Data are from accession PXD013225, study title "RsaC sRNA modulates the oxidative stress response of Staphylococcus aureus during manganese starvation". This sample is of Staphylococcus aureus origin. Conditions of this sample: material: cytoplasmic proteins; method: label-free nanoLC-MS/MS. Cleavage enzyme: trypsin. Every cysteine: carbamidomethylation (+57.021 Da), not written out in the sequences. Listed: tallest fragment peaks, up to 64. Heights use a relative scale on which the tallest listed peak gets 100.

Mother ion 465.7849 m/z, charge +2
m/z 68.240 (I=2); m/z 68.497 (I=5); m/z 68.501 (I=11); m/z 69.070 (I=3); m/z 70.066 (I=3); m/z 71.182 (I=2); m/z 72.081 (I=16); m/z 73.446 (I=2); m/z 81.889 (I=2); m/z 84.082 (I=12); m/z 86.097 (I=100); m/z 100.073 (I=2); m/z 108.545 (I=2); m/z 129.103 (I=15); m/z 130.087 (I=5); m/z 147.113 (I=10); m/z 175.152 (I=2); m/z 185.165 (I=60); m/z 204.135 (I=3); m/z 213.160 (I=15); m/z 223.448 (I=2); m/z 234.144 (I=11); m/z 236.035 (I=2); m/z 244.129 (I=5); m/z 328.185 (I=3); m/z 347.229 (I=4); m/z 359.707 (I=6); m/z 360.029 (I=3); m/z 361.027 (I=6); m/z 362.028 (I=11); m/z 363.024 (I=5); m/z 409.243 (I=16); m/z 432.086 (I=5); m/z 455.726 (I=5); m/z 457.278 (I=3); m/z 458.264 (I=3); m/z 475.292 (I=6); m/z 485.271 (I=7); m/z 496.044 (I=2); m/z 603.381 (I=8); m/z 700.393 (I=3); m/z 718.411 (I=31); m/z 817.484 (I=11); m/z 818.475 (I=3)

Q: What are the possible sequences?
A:
#1 IVDKQLSK [0.99]

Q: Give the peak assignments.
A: 72.081 [V immonium]; 84.082 [K-NH3 immonium]; 86.097 [L/I immonium]; 129.103 [y1-H2O]; 130.087 [y1-NH3]; 147.113 [y1]; 185.165 [a2]; 213.160 [b2]; 234.144 [y2]; 244.129 [int. DK]; 328.185 [b3]; 347.229 [y3]; 359.707 [y6²⁺]; 409.243 [y7²⁺]; 457.278 [parent-NH3²⁺]; 458.264 [y4-NH3]; 475.292 [y4]; 485.271 [int. DKQL]; 603.381 [y5]; 700.393 [y6-H2O]; 718.411 [y6]; 817.484 [y7]

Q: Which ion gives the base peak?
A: The peak at m/z 86.097 is assigned to L/I immonium, which represents the immonium ion of leucine or isoleucine.

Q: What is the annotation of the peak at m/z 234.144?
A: Ion: y2. m/z: 234.144. Corresponds to the last 2 residues (SK), charge 1+.